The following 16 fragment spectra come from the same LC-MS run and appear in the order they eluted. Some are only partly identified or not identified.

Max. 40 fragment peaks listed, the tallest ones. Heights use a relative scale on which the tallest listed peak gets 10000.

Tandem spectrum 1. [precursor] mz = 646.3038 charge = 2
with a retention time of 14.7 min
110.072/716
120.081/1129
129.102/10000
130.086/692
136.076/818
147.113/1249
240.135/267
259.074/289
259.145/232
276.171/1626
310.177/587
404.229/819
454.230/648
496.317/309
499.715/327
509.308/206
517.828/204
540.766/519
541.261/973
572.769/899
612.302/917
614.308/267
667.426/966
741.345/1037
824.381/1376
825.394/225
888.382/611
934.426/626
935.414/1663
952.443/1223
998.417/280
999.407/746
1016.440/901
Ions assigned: -
Proposed peptide: no peptide assigned

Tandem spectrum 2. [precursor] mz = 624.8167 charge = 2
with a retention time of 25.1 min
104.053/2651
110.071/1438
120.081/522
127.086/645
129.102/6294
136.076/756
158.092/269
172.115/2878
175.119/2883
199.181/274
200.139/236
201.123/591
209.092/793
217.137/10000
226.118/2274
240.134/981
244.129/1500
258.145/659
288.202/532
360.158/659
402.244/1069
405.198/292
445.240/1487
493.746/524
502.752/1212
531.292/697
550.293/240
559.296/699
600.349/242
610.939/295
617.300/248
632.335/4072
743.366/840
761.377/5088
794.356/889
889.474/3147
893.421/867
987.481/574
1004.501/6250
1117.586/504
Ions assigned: -
Proposed peptide: unidentified

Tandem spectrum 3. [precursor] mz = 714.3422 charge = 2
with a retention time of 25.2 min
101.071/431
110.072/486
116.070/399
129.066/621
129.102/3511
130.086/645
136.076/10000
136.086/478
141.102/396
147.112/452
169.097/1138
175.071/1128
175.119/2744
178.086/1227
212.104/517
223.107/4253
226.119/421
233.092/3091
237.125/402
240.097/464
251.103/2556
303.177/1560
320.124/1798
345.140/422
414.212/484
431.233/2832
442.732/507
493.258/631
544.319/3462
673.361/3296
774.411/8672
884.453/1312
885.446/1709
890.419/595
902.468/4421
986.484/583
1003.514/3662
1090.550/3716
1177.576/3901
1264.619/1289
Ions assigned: -
Proposed peptide: no confident match

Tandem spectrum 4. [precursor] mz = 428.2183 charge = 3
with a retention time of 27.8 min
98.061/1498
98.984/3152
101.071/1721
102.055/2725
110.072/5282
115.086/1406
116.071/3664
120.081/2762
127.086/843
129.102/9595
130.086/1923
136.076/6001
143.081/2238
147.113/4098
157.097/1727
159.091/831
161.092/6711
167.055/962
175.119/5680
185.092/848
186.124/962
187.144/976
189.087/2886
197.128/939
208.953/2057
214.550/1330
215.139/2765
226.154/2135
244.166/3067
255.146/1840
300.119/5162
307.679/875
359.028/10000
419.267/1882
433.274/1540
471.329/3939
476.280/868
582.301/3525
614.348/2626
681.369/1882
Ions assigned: -
Proposed peptide: no peptide assigned

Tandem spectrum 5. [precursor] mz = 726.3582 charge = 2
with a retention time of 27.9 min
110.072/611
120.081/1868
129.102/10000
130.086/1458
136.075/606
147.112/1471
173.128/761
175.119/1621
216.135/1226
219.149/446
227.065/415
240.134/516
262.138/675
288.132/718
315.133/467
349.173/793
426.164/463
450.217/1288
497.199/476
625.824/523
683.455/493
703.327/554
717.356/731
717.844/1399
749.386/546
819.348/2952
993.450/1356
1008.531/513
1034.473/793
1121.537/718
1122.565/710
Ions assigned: 129.102 -> y1-H2O; 130.086 -> y1-NH3; 147.112 -> y1; 262.138 -> y2; 349.173 -> y3; 450.217 -> y4; 703.327 -> b6; 717.356 -> p-H2O²⁺; 717.844 -> p-NH3²⁺; 749.386 -> y6; 993.450 -> y8; 1121.537 -> y9
Proposed peptide: DSKKEDWLTSDK
ID confidence: fairly confident
Next best: none close

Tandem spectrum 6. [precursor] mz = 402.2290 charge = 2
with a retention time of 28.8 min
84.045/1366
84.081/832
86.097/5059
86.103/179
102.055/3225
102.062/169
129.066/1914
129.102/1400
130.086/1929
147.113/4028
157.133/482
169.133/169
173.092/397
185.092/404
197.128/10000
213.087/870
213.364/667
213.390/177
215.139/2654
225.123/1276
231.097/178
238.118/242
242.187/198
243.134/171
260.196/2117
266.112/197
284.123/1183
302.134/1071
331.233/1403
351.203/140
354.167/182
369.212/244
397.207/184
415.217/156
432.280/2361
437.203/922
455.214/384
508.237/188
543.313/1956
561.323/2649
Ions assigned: 84.045 -> E-H2O immonium; 84.081 -> K-NH3 immonium; 86.097 -> L/I immonium; 102.055 -> a1; 129.102 -> y1-H2O; 130.086 -> y1-NH3; 147.113 -> y1; 173.092 -> int. TA; 213.087 -> int. ET-H2O; 215.139 -> a2; 225.123 -> b2-H2O; 231.097 -> int. ET; 242.187 -> y2-H2O; 243.134 -> b2; 260.196 -> y2; 284.123 -> int. ETA-H2O; 302.134 -> int. ETA; 331.233 -> y3; 354.167 -> b3-H2O; 415.217 -> int. IETA; 432.280 -> y4; 455.214 -> b4-H2O; 543.313 -> y5-H2O; 561.323 -> y5
Proposed peptide: EIETAIK
ID confidence: fairly confident
Next best: none close

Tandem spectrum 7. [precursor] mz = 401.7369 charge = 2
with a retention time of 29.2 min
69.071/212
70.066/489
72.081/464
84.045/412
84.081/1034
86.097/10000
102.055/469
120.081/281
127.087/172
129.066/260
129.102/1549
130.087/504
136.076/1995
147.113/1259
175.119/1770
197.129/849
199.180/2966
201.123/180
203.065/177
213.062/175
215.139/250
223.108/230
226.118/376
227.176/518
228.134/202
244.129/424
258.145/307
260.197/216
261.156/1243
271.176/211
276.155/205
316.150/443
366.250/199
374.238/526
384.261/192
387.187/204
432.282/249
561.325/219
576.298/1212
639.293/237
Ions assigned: -
Proposed peptide: none found

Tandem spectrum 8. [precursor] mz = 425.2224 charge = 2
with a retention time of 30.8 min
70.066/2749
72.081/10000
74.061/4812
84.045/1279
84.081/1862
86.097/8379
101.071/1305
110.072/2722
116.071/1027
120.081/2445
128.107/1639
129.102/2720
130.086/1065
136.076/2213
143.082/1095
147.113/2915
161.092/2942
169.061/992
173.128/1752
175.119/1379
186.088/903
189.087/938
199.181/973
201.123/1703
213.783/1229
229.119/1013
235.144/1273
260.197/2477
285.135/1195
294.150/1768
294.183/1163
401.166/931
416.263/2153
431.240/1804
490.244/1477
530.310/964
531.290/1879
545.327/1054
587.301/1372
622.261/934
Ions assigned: -
Proposed peptide: not identified

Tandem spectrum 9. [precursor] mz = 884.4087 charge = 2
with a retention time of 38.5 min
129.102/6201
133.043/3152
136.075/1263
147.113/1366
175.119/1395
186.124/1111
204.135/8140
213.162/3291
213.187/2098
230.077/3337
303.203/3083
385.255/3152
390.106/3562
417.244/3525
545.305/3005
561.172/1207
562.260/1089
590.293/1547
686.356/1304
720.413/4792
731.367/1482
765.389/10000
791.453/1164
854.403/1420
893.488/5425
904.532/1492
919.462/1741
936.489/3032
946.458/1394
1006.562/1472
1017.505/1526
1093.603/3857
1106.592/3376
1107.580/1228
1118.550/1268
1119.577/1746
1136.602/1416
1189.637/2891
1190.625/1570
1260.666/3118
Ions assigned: -
Proposed peptide: unknown

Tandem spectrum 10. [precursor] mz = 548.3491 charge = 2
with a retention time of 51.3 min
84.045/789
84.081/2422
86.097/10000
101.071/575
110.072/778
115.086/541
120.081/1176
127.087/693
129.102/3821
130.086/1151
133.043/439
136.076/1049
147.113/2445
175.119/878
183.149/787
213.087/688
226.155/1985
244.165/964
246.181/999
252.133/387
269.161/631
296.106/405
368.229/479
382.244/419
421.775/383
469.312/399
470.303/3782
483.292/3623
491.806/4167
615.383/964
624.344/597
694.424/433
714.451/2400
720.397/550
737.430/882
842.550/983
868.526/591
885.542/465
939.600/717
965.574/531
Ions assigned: -
Proposed peptide: unidentified

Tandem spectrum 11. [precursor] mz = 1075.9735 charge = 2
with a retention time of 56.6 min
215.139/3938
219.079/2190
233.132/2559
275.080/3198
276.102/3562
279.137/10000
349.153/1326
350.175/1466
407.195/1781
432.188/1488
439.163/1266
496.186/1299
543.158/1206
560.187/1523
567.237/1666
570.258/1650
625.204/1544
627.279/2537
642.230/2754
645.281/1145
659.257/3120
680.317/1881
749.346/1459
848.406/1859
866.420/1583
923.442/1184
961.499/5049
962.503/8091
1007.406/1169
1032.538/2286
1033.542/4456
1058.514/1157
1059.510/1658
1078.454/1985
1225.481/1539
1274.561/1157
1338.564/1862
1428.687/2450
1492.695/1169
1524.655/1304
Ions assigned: -
Proposed peptide: no reliable match

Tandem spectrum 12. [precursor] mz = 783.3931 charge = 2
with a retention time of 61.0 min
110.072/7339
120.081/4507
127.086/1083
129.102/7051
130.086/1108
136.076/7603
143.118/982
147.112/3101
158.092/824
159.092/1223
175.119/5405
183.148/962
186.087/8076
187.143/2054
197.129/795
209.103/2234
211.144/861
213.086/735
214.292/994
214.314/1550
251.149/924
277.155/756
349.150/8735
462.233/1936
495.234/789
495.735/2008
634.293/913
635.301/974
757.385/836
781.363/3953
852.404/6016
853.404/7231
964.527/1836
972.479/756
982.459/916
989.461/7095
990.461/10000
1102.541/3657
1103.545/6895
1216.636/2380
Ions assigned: -
Proposed peptide: no confident match

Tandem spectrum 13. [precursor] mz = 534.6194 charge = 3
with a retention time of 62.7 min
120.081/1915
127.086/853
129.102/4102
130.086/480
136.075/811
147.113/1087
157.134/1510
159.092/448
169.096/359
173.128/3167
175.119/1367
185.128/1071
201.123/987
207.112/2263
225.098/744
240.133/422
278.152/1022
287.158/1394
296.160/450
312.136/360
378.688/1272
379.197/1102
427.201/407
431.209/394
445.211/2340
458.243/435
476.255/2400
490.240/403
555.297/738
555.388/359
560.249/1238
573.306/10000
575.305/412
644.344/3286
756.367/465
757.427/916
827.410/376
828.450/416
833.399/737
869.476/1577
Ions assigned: -
Proposed peptide: unknown

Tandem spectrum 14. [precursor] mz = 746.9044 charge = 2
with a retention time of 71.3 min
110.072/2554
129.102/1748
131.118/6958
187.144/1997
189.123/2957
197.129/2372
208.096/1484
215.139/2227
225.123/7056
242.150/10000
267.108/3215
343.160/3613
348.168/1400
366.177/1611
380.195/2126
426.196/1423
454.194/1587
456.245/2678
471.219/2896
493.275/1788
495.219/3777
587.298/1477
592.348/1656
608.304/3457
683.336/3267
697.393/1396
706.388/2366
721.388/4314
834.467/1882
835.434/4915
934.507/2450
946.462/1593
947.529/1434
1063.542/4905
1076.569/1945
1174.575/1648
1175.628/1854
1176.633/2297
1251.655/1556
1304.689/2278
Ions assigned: -
Proposed peptide: none found

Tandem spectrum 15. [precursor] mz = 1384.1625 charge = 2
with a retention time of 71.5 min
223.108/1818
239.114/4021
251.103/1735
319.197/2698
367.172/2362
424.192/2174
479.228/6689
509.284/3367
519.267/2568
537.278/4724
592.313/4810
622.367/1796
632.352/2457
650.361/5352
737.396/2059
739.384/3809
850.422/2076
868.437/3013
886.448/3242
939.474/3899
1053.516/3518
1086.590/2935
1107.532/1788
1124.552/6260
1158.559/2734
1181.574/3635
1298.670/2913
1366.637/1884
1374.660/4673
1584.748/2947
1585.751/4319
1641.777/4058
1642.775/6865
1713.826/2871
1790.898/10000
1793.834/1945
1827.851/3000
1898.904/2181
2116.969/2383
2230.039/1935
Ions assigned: -
Proposed peptide: none found

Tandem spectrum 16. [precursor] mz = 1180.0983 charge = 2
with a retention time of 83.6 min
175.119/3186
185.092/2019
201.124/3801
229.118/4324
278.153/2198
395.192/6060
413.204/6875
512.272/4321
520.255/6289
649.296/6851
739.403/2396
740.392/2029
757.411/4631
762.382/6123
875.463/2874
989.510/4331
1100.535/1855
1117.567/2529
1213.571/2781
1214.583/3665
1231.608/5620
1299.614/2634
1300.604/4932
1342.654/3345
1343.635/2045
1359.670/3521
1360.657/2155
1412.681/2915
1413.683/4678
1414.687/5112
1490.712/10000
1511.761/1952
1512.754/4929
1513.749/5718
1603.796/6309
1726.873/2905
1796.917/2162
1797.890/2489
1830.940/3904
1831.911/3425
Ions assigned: -
Proposed peptide: unidentified

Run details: Organism(s): Dreissena polymorpha. Cleaved with trypsin. The instrument in this experiment was Q Exactive.